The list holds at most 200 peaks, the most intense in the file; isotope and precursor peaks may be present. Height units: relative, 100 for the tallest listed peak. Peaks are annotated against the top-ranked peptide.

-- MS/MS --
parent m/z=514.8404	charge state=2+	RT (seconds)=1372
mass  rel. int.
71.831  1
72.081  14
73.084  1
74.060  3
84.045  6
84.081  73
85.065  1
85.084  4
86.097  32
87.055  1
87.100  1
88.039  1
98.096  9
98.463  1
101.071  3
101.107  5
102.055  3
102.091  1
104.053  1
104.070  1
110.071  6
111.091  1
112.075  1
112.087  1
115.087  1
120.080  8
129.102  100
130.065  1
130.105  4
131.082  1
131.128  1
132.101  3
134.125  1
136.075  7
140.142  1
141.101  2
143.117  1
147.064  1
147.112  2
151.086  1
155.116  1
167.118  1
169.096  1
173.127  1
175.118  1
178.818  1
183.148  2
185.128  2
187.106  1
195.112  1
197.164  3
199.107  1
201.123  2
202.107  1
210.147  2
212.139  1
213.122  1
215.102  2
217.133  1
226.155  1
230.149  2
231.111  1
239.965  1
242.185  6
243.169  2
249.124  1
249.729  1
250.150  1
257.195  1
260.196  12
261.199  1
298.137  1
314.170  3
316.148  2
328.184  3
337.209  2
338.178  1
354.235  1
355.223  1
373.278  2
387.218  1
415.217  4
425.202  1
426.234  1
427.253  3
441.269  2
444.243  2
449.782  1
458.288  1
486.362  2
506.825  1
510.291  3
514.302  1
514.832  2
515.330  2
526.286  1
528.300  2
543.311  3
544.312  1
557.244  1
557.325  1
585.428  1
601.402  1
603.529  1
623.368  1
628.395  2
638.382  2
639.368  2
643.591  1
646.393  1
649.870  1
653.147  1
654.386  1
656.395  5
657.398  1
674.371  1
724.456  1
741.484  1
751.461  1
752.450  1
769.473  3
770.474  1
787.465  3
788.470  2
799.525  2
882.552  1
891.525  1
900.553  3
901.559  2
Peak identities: 132.10 is y1, 260.20 is y2, 373.28 is y3, 486.36 is y4, 585.43 is y5, 799.53 is y7, 230.15 is b2, 444.24 is b4, 543.31 is b5, 656.40 is b6, 769.47 is b7, 242.19 is y2-H2O, 243.17 is y2-NH3, 212.14 is b2-H2O, 213.12 is b2-NH3, 426.23 is b4-H2O, 526.29 is b5-NH3, 638.38 is b6-H2O, 639.37 is b6-NH3, 751.46 is b7-H2O, 752.45 is b7-NH3, 101.11 is a1, 628.40 is a6, 741.48 is a7, 298.14 is internal TVD-H2O, 314.17 is internal VDV, 316.15 is internal TVD, 328.18 is internal DVL, 415.22 is internal TVDV, 427.25 is internal VDVL, 441.27 is internal DVLL, 72.08 is imm. V, 74.06 is imm. T, 84.08 is imm. K-NH3, 86.10 is imm. L/I, 88.04 is imm. D, 73.08 is imm. V isotope, 85.08 is imm. K-NH3 isotope, 87.10 is imm. L/I isotope, 261.20 is y2 isotope, 544.31 is b5 isotope, 657.40 is b6 isotope, 770.47 is b7 isotope
Sequence: KTVDVLLKL (0.99)
PTMs: none
Precursor error: +2.1 ppm
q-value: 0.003
From protein: TATA-binding protein-associated factor 172 (BTAF1, O14981)
Protein's organism: Homo sapiens

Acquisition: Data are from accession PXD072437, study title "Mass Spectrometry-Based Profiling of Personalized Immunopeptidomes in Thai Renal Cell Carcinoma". The biological material was derived from Homo sapiens. Recorded for this sample: material: kidney tumour tissue; clinical group: renal cell carcinoma; extract: HLA class I immunopeptides (W6/32 immunoprecipitation); fraction: 6. Digestion protocol: none (no protease). These spectra were measured on Q Exactive HF.